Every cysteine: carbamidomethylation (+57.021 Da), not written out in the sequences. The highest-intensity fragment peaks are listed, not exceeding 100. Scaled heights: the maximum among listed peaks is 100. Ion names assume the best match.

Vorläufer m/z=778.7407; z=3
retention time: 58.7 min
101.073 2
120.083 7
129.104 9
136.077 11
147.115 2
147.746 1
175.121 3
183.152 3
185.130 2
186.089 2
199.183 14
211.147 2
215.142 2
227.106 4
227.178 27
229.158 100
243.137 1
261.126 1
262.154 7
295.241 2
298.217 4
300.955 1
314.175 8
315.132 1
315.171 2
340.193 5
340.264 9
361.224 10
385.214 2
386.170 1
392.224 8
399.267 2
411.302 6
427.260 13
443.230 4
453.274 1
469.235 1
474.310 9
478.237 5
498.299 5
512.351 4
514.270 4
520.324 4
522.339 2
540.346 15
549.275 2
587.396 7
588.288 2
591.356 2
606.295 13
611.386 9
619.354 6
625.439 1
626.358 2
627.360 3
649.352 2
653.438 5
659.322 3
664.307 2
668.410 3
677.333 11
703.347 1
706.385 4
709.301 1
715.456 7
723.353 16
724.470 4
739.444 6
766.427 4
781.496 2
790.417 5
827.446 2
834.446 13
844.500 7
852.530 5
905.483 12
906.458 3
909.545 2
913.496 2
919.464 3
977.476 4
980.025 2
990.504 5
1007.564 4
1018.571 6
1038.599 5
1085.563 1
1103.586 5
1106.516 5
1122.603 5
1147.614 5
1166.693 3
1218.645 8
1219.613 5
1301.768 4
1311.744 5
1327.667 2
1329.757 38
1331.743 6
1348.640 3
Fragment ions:
175.121: y1
262.154: y2
361.224: y3
474.310: y4
587.396: y5
715.456: y6
844.500: y7
1007.564: y8
1122.603: y9
619.354: b5
766.427: b6
913.496: b7
514.270: b9++
591.356: a5
101.073: immonium Q
120.083: immonium F
136.077: immonium Y
Possible peptides:
  KYDLVFFGGGQDYEQLIVSR, good, 90%
Molecular formula: C108H160N26O32
Calculated mass: 2333.1692 Da
Precursor error: +13.3 ppm
Matched intensity: 15%
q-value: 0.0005
Protein: Lipid II isoglutaminyl synthase (glutamine-hydrolyzing) subunit GatD (gatD, A0AAW9JP94)
Taxon: Carnobacterium maltaromaticum

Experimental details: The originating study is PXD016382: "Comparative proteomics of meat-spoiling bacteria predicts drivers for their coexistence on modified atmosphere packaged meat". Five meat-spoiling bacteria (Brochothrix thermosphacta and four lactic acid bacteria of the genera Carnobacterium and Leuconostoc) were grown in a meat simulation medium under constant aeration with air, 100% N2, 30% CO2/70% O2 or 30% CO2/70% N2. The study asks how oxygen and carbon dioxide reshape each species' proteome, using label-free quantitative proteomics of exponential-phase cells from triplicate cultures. Experimental condition: material: bacterial cells; medium: meat simulation medium; time: exponential growth phase. Digestion protease: trypsin. Acquired on Q Exactive HF-X with HCD.